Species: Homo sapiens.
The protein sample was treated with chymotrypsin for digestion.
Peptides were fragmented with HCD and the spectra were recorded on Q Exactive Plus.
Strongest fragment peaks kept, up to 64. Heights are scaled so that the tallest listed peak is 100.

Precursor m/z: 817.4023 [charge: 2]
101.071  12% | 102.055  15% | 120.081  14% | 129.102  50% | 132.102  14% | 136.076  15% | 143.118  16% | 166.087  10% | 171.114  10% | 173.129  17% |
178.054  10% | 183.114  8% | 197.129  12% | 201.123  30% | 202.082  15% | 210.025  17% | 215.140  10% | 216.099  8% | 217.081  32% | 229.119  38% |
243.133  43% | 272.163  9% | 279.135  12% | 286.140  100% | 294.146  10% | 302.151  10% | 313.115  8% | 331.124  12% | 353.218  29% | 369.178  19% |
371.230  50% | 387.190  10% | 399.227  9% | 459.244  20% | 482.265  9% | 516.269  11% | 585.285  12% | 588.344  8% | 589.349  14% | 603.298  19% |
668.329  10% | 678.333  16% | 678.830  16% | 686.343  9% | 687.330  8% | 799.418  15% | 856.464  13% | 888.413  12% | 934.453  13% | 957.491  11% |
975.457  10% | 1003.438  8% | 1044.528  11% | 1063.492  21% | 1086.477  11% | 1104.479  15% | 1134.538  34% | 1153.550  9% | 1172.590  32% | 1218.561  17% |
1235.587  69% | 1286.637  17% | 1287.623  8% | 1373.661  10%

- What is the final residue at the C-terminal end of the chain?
  L/I (leucine or isoleucine).

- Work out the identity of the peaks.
  101.071 [imm(Q)]; 102.055 [imm(E)]; 132.102 [y1]; 143.118 [GL-CO internal]; 171.114 [GL internal]; 197.129 [LT-H2O internal]; 201.123 [a2]; 202.082 [NS internal]; 215.140 [LT internal]; 216.099 [SQ internal]; 217.081 [SE internal]; 229.119 [b2]; 243.133 [y2-H2O]; 286.140 [b3]; 313.115 [NSE-H2O internal]; 331.124 [NSE internal]; 371.230 [a4]; 387.190 [DGLT internal]; 399.227 [b4]; 482.265 [b5-H2O]; 678.333 [b13-H2O 2+]; 678.830 [b13-NH3 2+]; 687.330 [b13 2+]; 856.464 [b8]; 934.453 [y8]; 957.491 [b9]; 1044.528 [b10]; 1063.492 [y9]; 1134.538 [y10]; 1172.590 [b11]; 1218.561 [y11-NH3]; 1235.587 [y11]; 1286.637 [b12]; 1373.661 [b13]

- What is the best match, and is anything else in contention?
  LDGLTAERTSQNSEL (very high)

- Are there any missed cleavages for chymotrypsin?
  The chain stayed uncut after L1 and L4, which makes 2.